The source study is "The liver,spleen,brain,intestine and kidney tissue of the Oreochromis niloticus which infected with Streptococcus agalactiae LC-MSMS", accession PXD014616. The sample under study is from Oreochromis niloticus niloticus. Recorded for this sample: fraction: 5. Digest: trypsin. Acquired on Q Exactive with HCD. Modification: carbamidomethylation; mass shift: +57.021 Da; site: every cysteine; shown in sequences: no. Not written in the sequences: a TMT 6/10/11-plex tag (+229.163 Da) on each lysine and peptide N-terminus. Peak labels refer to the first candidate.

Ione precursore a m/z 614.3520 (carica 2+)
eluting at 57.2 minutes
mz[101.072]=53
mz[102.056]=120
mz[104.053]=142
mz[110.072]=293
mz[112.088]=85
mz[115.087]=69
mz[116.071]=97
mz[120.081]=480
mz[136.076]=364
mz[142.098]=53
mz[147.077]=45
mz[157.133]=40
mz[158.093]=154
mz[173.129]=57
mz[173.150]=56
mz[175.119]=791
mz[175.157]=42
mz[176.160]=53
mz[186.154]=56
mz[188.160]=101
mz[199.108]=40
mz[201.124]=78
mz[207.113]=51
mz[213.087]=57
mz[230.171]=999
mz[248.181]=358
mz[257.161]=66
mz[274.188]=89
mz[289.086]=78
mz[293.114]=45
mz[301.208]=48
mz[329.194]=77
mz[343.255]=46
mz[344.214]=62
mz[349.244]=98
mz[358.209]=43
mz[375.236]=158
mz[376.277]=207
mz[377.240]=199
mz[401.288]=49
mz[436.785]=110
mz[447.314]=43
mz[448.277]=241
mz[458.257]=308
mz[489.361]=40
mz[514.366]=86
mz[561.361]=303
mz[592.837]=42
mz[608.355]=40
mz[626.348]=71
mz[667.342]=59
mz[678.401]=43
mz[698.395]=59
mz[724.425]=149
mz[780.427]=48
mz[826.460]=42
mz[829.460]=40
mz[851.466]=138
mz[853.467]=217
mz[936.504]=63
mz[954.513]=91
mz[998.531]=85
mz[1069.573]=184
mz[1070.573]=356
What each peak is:
ion	m/z
y1	175.119
y2	274.188
y3	375.236
y5	667.342
y6	780.427
y7	851.466
b1	377.240
b2	448.277
b3	561.361
b4	724.425
b5	853.467
b6	954.513
y1-NH3	158.093
y2-NH3	257.161
y3-NH3	358.209
b6-H2O	936.504
a1	349.244
internal TV-CO	173.129
internal TV	201.124
internal YE	293.114
imm E	102.056
imm R-NH3	112.088
imm F	120.081
imm Y	136.076
whole tag	230.171
Match: FAIYETVR
Assignment confidence: 99%
Modified residues: only the fixed ones
Chemical formula: C55[13C]4H91N12[15N]O15
Theoretical neutral mass: 1226.6862 Da
Precursor mass error: +2.6 ppm
Bonds covered: 7 of 7
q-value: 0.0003
Organism: Oreochromis niloticus
Neutral mass: 1226.689 Da
Order taken from the database: none